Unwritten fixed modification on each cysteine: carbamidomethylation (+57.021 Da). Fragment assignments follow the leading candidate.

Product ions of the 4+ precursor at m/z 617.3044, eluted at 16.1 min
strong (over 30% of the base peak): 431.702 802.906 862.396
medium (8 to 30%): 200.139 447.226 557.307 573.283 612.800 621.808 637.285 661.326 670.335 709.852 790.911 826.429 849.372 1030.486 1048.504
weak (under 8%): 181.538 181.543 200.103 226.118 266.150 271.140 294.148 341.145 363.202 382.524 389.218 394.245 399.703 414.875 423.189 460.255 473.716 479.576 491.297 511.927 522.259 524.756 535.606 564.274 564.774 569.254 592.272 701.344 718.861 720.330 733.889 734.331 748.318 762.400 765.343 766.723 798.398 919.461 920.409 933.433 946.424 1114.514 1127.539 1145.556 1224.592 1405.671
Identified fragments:
* 294.148 = y2 +M(ox)K
* 423.189 = y3 +E
* 522.259 = y4 +V
* 637.285 = y5 +D
* 765.343 = y6 +Q
* 862.396 = y7 +P
* 431.702 = y7(2+)
* 933.433 = y8 +A
* 1030.486 = y9 +P
* 1127.539 = y10 +P
* 564.274 = y10(2+)
* 1224.592 = y11 +P
* 612.800 = y11(2+)
* 661.326 = y12(2+) +P
* 709.852 = y13(2+) +P
* 200.139 = b2 +AK
* 394.245 = b4 +PP
* 491.297 = b5 +P
* 919.461 = b10
* 1048.504 = b11 +E
* 524.756 = b11(2+)
* 1145.556 = b12 +P
* 573.283 = b12(2+)
* 621.808 = b13(2+) +P
* 670.335 = b14(2+) +P
* 718.861 = b15(2+) +P
* 802.906 = b17(2+) +PA
* 748.318 = y6-NH3
* 798.398 = y7-CH4SO
* 399.703 = y7-CH4SO(2+)
* 701.344 = y13-NH3(2+)
* 266.150 = b6-NH3(2+)
* 564.774 = b12-NH3(2+)
* 226.118 = PQ internal
* 341.145 = PQD internal
* 363.202 = PPPA internal
* 389.218 = PPPP internal
* 460.255 = PPPPA internal
* 557.307 = PPPPPA internal
* 569.254 = PQDVE internal
Peptide call: AKPPPGGGEQEPPPPPAPQDVEM(ox)K
Confidence: very high
Not ruled out: nothing close
Formula: C108H168N28O36S
Calculated mass: 2465.1897 Da
Precursor mass error: -0.5 ppm
Share of listed intensity explained: 76%
Bond coverage: 16 of 23
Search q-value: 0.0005
From protein: 26S proteasome non-ATPase regulatory subunit 3 (PSMD3, O43242)
Taxon: Homo sapiens
Measured neutral mass: 2465.188 Da

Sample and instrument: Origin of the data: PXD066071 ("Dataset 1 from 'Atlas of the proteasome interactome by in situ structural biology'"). Derived from Homo sapiens. Experimental condition: treatment: in situ SDA crosslinking with UV; fraction: SEC fraction 7. Protease used: trypsin. Source instrument: Orbitrap Eclipse.